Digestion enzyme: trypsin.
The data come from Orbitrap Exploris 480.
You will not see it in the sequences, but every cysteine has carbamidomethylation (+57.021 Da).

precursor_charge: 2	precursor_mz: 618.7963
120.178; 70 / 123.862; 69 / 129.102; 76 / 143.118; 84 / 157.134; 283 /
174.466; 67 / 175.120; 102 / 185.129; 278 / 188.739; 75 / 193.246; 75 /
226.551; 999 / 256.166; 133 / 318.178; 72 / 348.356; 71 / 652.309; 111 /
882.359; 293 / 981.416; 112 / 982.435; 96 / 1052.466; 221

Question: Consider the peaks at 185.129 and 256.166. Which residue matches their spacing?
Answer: Between the peaks lies a gap of 71.037, matching alanine (A), for which the residue mass is 71.037.

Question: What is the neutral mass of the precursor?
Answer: By the relation M = (m/z − 1.00728) × 2, M is 1235.578 Da.

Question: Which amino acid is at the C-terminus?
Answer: Arginine, i.e. R.

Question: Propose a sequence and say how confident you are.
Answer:
1. ALAVDDANYER	0.99

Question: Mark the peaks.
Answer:
a2 157.13
y1 175.12
b2 185.13
b3 256.17
y5 652.31
y7 882.36
y9 1052.47

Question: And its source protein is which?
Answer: Nuclear pore complex protein (FOMPIDRAFT_1044042, S8EWR0, Fomitopsis schrenkii), residues 183 to 193 (not unique: other genes encoding it, 1).

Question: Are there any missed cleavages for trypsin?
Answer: It has none.